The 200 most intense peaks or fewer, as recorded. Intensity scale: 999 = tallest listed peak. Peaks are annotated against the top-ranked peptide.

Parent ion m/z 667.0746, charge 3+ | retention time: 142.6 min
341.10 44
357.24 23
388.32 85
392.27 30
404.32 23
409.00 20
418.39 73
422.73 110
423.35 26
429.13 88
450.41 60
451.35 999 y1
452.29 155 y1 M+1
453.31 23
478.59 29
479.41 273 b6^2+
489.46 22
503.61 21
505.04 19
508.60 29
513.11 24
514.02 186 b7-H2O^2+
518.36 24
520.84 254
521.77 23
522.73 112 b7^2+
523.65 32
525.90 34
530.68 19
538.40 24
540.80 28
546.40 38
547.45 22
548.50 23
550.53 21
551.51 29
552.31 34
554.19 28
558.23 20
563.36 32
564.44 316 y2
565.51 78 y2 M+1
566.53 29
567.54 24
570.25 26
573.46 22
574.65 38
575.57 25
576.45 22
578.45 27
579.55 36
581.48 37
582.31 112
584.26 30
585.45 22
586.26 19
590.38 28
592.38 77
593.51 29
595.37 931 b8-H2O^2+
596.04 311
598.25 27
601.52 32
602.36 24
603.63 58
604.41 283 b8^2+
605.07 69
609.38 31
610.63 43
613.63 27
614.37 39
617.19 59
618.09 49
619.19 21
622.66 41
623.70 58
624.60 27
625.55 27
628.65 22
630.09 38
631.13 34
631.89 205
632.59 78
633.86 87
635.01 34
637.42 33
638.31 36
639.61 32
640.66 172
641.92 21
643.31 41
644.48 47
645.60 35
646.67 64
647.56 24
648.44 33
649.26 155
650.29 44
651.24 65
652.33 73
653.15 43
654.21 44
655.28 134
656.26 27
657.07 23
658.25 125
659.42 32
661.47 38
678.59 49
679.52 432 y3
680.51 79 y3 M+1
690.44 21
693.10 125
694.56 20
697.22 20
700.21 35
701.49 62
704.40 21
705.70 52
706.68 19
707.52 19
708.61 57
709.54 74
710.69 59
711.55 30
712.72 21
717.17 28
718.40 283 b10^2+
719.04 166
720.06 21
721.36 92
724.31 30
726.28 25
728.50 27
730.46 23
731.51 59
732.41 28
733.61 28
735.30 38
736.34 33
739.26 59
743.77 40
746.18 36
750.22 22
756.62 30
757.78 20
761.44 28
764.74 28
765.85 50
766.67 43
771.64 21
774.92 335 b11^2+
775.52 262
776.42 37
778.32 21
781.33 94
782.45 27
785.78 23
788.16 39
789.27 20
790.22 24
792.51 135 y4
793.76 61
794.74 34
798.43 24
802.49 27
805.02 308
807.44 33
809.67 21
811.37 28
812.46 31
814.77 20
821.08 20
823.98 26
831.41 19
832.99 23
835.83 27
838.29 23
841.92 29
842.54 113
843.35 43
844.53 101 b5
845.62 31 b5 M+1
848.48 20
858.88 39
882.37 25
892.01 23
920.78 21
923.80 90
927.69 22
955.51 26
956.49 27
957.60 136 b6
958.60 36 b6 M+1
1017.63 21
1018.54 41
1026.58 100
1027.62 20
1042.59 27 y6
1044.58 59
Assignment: (tmtpro)-LAQNILSYLDLK(tmtpro) [high]
Calculated monoisotopic mass: 1998.2011 Da
Precursor mass error: +0.5 ppm
Explained intensity: 37%
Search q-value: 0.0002
Protein: BAG family molecular chaperone regulator 5 (BAG5, Q9UL15)
Protein positions: 430-441
Precursor neutral mass: 1998.202 Da
Order not fixed by the main ion series: L1-I5

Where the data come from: The material is from Homo sapiens. Proteolysis was carried out with trypsin. Spectra were recorded on Orbitrap Fusion Lumos using CID fragmentation. The fragment scans are low resolution (about ±0.5 m/z).